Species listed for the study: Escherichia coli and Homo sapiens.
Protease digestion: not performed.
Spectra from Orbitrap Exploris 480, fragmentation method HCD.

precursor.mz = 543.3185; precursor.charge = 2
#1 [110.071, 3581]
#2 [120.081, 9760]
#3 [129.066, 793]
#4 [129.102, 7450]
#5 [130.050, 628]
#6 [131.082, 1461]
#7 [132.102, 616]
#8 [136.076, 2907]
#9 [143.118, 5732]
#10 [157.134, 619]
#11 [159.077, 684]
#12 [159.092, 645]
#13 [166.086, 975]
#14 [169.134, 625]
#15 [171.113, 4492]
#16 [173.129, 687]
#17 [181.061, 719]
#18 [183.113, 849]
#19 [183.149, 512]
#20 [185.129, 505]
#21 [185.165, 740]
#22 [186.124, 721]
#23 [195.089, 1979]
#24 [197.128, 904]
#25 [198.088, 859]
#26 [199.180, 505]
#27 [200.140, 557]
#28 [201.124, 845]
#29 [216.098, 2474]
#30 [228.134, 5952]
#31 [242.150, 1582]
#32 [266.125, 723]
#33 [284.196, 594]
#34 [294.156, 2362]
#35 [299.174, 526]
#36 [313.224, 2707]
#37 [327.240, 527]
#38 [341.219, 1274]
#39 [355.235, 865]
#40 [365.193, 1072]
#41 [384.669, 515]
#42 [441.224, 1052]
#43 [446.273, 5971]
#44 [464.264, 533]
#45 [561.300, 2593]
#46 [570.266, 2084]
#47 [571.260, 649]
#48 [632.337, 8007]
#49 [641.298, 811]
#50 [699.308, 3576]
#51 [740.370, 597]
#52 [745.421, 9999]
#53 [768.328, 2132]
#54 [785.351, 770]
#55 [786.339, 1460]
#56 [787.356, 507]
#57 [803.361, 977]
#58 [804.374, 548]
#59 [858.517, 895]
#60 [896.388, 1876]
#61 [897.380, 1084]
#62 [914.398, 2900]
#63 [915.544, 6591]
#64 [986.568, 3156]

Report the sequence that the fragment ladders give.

A neutral mass of 1084.622 Da follows from the precursor at m/z 543.3185 with charge 2+.

Starting from water plus a proton (19.018), the y series reads from the C-terminus:
y1 132.102: +113.084 = L/I
y? 446.273: +314.171 = a gap consistent with K + W
y? 561.300: +115.027 = D
y? 632.337: +71.037 = A
y? 745.421: +113.084 = L/I
y? 986.568: +241.147 = a gap consistent with L/I + Q
From the last y ion to the whole peptide (MH+): 99.06 = V

b ladder as read from the N-terminus, with a proton (1.007) as the base:
b2 171.113: +170.106 = a gap consistent with A + V, or G + L/I
b3 228.134: +57.021 = G
b4 341.219: +113.085 = L/I

From b 171.113, y 986.568 and the neutral mass: 71.04 = A

Reading, N- to C-terminus: VAGLLAD<314.171>L (unresolved stretches are given as masses). L is written for L/I.

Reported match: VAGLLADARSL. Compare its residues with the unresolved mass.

Gap 314.171 -> ARS (314.170)
The whole peptide comes to 1084.624 Da, against 1084.622 measured.

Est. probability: 99%
Identified fragments: int. AG = 129.07 | y1 = 132.10 | a2 = 143.12 | int. LA-CO = 157.13 | b2 = 171.11 | int. LA = 185.13 | a3 = 200.14 | y2-H2O = 201.12 | b3 = 228.13 | int. AGL = 242.15 | int. GLL = 284.20 | a4 = 313.22 | b4 = 341.22 | int. AGLL = 355.24 | y4 = 446.27 | y5 = 561.30 | y6 = 632.34 | y7 = 745.42 | y10 = 986.57